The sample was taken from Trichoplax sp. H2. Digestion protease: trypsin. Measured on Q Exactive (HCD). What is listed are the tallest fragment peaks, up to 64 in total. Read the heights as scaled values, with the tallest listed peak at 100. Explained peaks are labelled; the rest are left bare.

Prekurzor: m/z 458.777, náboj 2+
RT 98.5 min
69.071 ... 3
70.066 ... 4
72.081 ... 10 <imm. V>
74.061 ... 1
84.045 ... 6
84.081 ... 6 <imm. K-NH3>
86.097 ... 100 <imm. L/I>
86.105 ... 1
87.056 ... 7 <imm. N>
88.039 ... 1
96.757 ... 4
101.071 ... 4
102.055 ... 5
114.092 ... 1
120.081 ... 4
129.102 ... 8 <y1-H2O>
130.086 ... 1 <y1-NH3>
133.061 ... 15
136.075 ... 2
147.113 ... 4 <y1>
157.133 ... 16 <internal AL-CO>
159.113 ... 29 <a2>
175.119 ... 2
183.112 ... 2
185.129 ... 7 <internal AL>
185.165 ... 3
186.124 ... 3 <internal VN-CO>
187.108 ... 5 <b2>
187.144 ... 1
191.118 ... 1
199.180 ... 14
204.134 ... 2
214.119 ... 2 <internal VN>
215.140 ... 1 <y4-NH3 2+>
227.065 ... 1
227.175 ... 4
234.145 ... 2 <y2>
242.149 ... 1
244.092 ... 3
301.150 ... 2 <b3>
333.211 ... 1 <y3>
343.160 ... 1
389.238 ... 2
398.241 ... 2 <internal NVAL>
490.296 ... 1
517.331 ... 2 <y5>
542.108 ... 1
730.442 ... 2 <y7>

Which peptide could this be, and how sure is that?
SVNVALVSK
Assignment confidence: 0.99

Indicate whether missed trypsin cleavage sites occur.
No missed sites.

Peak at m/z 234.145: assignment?
The peak at m/z 234.145 is the ion y2, which here means the last 2 residues (SK), charge 1+.